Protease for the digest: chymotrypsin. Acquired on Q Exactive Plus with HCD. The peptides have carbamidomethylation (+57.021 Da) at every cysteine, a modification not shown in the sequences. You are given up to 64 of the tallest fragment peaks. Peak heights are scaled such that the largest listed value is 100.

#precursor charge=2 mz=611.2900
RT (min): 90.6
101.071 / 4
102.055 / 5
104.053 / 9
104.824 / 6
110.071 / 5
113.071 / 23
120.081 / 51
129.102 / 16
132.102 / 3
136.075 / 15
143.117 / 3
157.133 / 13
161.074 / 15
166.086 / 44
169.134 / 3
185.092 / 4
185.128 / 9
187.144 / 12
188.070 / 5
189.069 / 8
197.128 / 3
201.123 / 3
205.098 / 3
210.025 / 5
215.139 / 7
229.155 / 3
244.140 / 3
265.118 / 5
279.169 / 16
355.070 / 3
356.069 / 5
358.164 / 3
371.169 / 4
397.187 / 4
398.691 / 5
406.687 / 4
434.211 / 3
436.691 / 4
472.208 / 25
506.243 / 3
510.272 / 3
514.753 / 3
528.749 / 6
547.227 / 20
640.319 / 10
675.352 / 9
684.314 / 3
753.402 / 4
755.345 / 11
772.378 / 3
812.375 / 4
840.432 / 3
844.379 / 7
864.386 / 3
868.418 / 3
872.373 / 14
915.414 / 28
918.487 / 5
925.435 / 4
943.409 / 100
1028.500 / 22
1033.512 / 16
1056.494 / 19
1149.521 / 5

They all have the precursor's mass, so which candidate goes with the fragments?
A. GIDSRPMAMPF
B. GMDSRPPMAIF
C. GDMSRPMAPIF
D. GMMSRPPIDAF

Answer: B
Matched b and y ions by option: 3 for A, 14 for B, 9 for C and 5 for D.

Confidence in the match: confident
Peak annotations: 943.409 b9, 120.081 imm. F, 166.086 y1, 915.414 a9, 472.208 b9²⁺, 1028.500 a10, 547.227 b5, 1056.494 b10, 279.169 y2, 1033.512 y9, 161.074 a2, 872.373 b8, 157.133 AI-CO internal, 675.352 y6, 104.053 imm. M, 185.128 AI internal, 189.069 b2, 844.379 a8, 528.749 b10²⁺, 918.487 y8, 436.691 b8²⁺, 397.187 PPMA internal, 371.169 b7²⁺, 510.272 PPMAI internal, 244.140 SR internal